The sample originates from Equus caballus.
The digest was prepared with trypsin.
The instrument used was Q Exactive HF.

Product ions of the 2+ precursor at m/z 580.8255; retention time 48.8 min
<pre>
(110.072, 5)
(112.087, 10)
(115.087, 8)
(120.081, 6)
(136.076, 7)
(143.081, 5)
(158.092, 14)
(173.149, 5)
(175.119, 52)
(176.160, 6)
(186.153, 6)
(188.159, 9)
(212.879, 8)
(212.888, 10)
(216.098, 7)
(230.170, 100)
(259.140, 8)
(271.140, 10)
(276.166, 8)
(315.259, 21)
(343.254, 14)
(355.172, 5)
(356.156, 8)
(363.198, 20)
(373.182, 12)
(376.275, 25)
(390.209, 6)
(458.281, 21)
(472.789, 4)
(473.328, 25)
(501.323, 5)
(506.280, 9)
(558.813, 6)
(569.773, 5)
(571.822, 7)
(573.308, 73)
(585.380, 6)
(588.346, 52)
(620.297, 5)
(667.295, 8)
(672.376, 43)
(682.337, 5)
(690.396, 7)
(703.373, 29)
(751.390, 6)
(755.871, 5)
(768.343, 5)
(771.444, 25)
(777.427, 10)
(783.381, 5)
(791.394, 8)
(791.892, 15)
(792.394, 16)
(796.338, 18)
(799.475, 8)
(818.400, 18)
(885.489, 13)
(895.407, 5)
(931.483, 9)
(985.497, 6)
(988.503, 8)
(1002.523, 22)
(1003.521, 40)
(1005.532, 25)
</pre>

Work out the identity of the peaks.
112.087 = immonium R-NH3, 158.092 = y1-NH3, 175.119 = y1, 216.098 = internal NT, 230.170 = tag ion, 259.140 = y2-NH3, 276.166 = y2, 315.259 = a1, 343.254 = b1, 373.182 = y3-NH3, 390.209 = y3, 458.281 = b2, 571.822 = prec-H2O++, 573.308 = b3, 588.346 = y5, 672.376 = b4, 703.373 = y6, 771.444 = b5, 818.400 = y7, 885.489 = b6

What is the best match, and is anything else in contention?
* [TMT6plex]-IDDVVNTR | very strong